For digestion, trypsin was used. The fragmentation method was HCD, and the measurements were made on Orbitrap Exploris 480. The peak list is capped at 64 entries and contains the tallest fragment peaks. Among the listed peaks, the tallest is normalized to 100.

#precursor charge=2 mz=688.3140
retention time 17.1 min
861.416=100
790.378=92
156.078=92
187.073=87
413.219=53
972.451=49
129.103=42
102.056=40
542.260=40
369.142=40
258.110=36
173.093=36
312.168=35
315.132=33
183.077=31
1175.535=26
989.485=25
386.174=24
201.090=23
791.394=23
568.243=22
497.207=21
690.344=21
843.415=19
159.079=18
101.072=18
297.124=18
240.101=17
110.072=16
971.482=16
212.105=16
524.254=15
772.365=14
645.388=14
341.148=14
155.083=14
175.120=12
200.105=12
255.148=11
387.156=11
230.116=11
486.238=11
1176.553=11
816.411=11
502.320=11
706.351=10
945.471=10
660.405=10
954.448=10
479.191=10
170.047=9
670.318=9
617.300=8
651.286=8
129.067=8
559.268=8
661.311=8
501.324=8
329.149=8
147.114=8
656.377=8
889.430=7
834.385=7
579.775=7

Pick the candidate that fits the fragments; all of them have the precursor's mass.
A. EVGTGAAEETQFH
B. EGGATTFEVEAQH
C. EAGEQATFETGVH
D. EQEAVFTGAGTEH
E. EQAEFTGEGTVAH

C, that is, EAGEQATFETGVH.

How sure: 0.99
Fragment assignments:
mz,ion
861.416,y(8)
790.378,y(7)
156.078,y(1)
187.073,GE internal
413.219,y(4)
972.451,y(9)-NH3
102.056,a(1)
542.260,y(5)
369.142,b(4)-H2O
258.110,b(3)
173.093,a(2)
312.168,y(3)
315.132,GEQ internal
183.077,b(2)-H2O
1175.535,y(11)
989.485,y(9)
201.090,b(2)
568.243,b(6)-H2O
497.207,b(5)-H2O
843.415,y(8)-H2O
159.079,TG internal
101.072,immonium Q
297.124,GEQ-H2O internal
240.101,b(3)-H2O
110.072,immonium H
971.482,y(9)-H2O
524.254,y(5)-H2O
772.365,y(7)-H2O
200.105,QA internal
255.148,y(2)
387.156,b(4)
230.116,a(3)
486.238,y(9)-H2O++
129.067,AG internal
329.149,EQA internal